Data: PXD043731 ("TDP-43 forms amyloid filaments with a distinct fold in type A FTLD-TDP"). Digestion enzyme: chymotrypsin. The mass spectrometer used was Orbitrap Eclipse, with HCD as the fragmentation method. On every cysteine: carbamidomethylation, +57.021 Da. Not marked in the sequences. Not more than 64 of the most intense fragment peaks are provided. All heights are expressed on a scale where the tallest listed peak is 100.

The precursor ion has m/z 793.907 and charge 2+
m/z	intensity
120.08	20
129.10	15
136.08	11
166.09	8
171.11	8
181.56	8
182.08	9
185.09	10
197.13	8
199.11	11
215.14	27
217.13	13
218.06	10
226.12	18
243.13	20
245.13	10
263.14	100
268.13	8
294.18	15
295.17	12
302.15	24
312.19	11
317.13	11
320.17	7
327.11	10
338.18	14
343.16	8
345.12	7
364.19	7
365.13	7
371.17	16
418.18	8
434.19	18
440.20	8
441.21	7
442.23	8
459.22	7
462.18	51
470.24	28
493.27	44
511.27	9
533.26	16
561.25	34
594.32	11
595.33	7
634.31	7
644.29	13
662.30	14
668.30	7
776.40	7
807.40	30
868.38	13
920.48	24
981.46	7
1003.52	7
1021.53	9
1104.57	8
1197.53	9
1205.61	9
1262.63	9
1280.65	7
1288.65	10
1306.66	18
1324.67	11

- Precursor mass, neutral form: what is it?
  Mass (neutral) 1585.799 Da, computed as (m/z − 1.00728) × 2.

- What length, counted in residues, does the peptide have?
  15 residues in total.

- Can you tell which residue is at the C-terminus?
  Phenylalanine, symbol F.

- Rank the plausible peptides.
  SIHPDTGVITTTTPF
Confidence: almost certain

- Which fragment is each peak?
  {"F immonium": 120.08, "y1": 166.09, "y2-H2O": 245.13, "y2": 263.14, "b3-H2O": 320.17, "b3": 338.18, "y3": 364.19, "b10^2+": 511.27, "b8": 807.40, "b9": 920.48, "b10-H2O": 1003.52, "b10": 1021.53, "b11-H2O": 1104.57, "b12-H2O": 1205.61, "b13-H2O": 1306.66, "b13": 1324.67}